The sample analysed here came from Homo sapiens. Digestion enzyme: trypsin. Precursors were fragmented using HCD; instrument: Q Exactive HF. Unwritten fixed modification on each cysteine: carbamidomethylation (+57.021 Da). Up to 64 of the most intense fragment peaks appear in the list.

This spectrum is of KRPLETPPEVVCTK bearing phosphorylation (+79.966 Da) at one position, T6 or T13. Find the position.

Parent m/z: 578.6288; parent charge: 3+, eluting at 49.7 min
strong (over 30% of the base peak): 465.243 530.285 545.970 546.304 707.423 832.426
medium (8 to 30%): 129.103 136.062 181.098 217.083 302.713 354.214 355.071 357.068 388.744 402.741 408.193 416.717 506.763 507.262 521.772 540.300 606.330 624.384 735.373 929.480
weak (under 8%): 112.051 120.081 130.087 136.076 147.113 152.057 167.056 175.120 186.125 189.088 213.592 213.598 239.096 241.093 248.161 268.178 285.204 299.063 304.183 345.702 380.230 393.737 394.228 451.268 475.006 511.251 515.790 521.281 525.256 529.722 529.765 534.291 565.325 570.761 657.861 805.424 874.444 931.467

The modification sits at T6, so the peptide is KRPLET[Phospho]PPEVVCTK. Putting the modification on T6 matches y8²⁺ at 465.243, y4 at 507.262 and y7 at 832.426; putting it on T13 does not.

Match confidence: 0.99
Assignments: y1 (147.113) | y2 (248.161) | y3 (408.193) | y4 (507.262) | y5 (606.330) | y6 (735.373) | y7 (832.426) | y7²⁺ (416.717) | y8 (929.480) | y8²⁺ (465.243) | b2 (285.204) | b5 (624.384) | y1-H2O (129.103) | y1-NH3 (130.087) | y9-H3PO4²⁺ (506.763) | b2-NH3 (268.178) | b5-NH3²⁺ (304.183) | b6-H3PO4 (707.423) | b6-H3PO4²⁺ (354.214) | b7-H3PO4²⁺ (402.741) | b8-H3PO4²⁺ (451.268) | b9-H3PO4²⁺ (515.790) | b10-H3PO4²⁺ (565.325) | prec-H3PO4³⁺ (545.970)